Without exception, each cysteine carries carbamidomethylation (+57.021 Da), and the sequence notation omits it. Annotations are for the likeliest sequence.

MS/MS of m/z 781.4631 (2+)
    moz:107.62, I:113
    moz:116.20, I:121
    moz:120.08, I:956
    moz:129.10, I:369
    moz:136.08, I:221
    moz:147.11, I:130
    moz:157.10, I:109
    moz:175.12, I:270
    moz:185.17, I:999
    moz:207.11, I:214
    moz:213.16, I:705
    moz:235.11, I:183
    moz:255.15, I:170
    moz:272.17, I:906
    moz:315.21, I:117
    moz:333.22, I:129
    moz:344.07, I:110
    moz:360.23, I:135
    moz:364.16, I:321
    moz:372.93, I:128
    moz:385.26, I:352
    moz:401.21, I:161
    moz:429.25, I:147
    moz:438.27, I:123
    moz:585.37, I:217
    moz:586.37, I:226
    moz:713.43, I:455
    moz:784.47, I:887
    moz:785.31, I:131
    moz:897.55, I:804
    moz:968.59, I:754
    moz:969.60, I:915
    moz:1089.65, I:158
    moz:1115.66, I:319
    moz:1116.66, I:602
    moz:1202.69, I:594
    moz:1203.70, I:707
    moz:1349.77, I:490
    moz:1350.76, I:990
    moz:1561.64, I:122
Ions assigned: 175.12 [y(1) +R]; 272.17 [y(2) +P]; 385.26 [y(3) +I]; 585.37 [y(5) +SL]; 713.43 [y(6) +Q]; 784.47 [y(7) +A]; 897.55 [y(8) +L]; 968.59 [y(9) +A]; 1115.66 [y(10) +F]; 1202.69 [y(11) +S]; 1349.77 [y(12) +F]; 213.16 [b(2) +LV]; 360.23 [b(3) +F]; 255.15 [y(2)-NH3]; 429.25 [b(4)-H2O]; 185.17 [a(2)]; 207.11 [internal FS-CO]; 235.11 [internal FS]; 120.08 [F immonium]; 969.60 [y(9) iso1]; 1203.70 [y(11) iso1]
Suggested sequence: LVFSFALAQSLIPR
Conf.: fairly confident
Explained intensity: 72%
Cleavages seen: 11 of 13
Protein match: Mitochondrial GTP/GDP carrier protein 1 (GGC1, P38988)
Protein's organism: Saccharomyces cerevisiae
Residues whose order the peaks leave open: L1-V2, S10-L11

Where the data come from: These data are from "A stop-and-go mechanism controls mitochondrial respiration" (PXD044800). Sample source (organism): Saccharomyces cerevisiae. Enzymatic digestion was performed using trypsin. Mass spectrometer: Orbitrap Exploris 480.